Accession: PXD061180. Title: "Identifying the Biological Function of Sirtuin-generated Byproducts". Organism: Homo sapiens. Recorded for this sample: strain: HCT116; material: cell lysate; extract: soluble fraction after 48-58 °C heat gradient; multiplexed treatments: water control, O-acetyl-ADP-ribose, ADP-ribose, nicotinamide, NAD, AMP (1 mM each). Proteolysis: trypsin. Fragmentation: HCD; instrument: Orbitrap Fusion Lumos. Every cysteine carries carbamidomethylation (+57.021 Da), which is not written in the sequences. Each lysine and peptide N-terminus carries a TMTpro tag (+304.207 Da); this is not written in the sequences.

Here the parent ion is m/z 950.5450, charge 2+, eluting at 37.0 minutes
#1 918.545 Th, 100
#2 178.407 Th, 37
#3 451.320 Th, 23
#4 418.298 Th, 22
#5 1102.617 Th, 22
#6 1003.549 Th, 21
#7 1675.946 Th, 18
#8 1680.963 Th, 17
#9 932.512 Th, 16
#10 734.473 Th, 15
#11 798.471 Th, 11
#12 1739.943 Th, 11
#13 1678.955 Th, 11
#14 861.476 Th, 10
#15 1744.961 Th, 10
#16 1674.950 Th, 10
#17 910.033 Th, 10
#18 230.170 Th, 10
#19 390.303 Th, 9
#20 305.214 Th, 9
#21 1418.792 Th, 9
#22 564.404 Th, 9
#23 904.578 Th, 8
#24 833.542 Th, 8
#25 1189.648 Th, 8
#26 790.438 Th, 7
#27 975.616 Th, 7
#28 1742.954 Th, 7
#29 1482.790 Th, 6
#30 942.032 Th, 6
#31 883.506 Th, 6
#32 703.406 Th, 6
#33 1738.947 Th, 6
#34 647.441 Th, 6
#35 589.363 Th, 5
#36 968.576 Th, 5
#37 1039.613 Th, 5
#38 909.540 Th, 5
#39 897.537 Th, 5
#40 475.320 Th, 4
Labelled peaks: 451.320 (y1), 564.404 (y2), 798.471 (y4), 897.537 (y5), 968.576 (y6), 1039.613 (y7), 1482.790 (y12), 418.298 (b1), 475.320 (b2), 589.363 (b3), 703.406 (b4), 790.438 (b5), 861.476 (b6), 932.512 (b7), 1003.549 (b8), 1102.617 (b9), 1189.648 (b10), 647.441 (y3-CH4SO), 734.473 (y4-CH4SO), 833.542 (y5-CH4SO), 904.578 (y6-CH4SO), 975.616 (y7-CH4SO), 1418.792 (y12-CH4SO), 390.303 (a1), 918.545 (precursor-CH4SO++), 942.032 (precursor-NH3++), 305.214 (whole tag)
What it could be: {"IGNNSAAAVSM[+15.9949]LK": 0.99}
Explained intensity: 70% | Bond coverage: 12 of 12 | Observed mass: 1899.075 Da | Termini: one end was not made by the enzyme